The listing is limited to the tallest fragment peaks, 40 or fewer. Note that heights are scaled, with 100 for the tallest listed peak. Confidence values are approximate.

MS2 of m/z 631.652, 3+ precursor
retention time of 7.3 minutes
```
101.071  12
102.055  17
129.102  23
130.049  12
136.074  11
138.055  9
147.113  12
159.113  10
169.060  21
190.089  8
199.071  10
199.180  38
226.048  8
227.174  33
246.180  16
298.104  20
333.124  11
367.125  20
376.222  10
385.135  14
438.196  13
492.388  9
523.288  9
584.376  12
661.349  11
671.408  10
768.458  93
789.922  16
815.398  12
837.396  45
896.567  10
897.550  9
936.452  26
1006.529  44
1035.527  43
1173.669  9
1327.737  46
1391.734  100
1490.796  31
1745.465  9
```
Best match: EGESVAM[Oxidation]NYKPSPLQVK
Estimated probability: 99%
Calculated mass: 1891.9350 Da; Explained intensity: 57%; Backbone bonds with an ion: 9 of 16; Order taken from the database: E1-S4, A6-M7, N8-Y9, P13-Q15
Explained peaks: [(1391.734, "y12"), (768.458, "y7"), (1327.737, "y12-CH4SO"), (1490.796, "y13"), (129.102, "y1-H2O"), (169.060, "b2-H2O"), (298.104, "b3-H2O"), (102.055, "a1"), (246.180, "y2"), (385.135, "b4-H2O"), (101.071, "imm Q"), (815.398, "b15-H2O++"), (584.376, "y5"), (147.113, "y1"), (333.124, "internal AM[Oxidation]N"), (136.074, "imm Y"), (376.222, "y7-NH3++"), (671.408, "y6"), (896.567, "y8"), (1173.669, "y10"), (523.288, "internal PSPLQ")]

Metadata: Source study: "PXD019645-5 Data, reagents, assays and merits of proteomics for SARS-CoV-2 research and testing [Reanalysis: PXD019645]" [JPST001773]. The peptides come from proteins digested with trypsin. The peptides were measured on Orbitrap Fusion Lumos.